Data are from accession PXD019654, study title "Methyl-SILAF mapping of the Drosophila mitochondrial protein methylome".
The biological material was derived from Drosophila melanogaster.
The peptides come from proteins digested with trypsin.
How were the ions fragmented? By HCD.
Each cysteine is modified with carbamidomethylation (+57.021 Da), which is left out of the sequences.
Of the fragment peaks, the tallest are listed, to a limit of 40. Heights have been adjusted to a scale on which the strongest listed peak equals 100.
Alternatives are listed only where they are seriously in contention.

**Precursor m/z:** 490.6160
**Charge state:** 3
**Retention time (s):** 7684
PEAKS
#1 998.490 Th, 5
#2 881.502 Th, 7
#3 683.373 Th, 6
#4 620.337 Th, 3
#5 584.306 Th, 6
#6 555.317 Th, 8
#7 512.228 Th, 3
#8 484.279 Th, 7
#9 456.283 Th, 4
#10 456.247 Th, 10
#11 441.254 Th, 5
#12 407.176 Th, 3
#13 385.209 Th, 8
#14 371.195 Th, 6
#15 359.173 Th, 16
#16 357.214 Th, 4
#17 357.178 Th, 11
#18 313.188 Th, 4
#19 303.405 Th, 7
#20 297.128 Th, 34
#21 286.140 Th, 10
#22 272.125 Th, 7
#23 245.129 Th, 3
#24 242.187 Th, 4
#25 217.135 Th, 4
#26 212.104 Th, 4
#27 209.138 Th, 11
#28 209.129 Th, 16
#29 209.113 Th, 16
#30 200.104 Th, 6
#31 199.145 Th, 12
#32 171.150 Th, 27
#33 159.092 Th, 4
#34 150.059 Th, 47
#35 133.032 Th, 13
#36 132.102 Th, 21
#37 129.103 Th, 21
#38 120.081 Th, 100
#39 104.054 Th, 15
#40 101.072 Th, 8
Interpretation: LKKPNWNPFNVL (prob. 70%)
Observed mass: 1468.826 Da
Peak labels: 132.102: y1; 242.187: b2; 881.502: b7; 441.254: b7^2+; 620.337: b10^2+; 359.173: internal NPF; 512.228: internal PNWN; 120.081: F immonium; 159.092: W immonium